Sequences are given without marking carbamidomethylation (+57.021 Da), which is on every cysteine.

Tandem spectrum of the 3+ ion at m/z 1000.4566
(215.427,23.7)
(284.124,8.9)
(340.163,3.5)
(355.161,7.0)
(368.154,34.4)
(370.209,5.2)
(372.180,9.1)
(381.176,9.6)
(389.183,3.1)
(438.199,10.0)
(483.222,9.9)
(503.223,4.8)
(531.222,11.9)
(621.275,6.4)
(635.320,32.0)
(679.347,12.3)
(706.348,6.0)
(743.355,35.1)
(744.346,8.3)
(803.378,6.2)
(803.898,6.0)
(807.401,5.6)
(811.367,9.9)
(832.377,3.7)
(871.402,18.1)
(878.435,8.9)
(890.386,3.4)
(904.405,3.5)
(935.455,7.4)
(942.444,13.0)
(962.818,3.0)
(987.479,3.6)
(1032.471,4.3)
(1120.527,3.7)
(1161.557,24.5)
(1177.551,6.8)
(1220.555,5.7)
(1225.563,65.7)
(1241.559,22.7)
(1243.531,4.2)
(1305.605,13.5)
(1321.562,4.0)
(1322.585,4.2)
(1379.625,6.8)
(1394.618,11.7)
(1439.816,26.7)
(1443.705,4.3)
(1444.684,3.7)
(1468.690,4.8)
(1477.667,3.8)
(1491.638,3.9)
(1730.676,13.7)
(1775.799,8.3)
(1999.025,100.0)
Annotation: 284.124 is int PGE, 340.163 is int GPQG, 355.161 is int AP[+15.9949]GP[+15.9949], 372.180 is y7++, 381.176 is int PPGE, 621.275 is y13++, 743.355 is y7, 811.367 is y17++, 871.402 is y9, 890.386 is y19++, 942.444 is y10, 1220.555 is b14, 1225.563 is y26++, 1241.559 is y13, 1379.625 is y30++
Peptide call: GAP[+15.9949]GPPGPSGPQGFTGPPGEP[+15.9949]GEAGAP[+15.9949]GP[+15.9949]MGPR
Chance of being right: 15%
Other contenders: GAP[+15.9949]GPPGPSGPQGFTGPPGEP[+15.9949]GEAGAP[+15.9949]GPMGP[+15.9949]R 15%
The peaks do not settle the modification site.

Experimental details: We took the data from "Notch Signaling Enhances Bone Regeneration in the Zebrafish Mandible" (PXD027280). Organism: Danio rerio. Experimental condition: material: regenerating mandible tissue. The digesting enzyme was trypsin. Analysis was carried out on Q Exactive HF. The peak lists were processed by MaxQuant, which moves fragments of known charge to their 1+ m/z.